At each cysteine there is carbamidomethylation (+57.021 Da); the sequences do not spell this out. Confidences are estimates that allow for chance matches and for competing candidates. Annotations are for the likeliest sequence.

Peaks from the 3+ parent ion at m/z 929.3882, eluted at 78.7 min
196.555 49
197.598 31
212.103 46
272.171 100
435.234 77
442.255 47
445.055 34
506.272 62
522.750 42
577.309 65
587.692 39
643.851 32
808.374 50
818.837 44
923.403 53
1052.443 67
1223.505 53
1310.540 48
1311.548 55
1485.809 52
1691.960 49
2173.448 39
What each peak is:
212.103: internal PN
272.171: y2
435.234: y3
506.272: y4
577.309: y5
808.374: y7
923.403: y8
1052.443: y9
1223.505: y11
1310.540: y12
1311.548: y12+i
Putative peptide: LSEGYWNDGEPNNSGNEDCAAAYPR - 90%
Mods: only the fixed ones; Calculated mass: 2785.1311 Da; Precursor mass error: +4.2 ppm; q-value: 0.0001; Taxon: Sparus aurata; Observed mass: 2785.143 Da

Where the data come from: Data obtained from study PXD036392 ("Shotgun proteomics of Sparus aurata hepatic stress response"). The biological source of the sample is Sparus aurata. Conditions of this sample: material: liver; trial: overcrowding; time: 54 days. Proteolytic enzyme: trypsin. The data come from Q Exactive.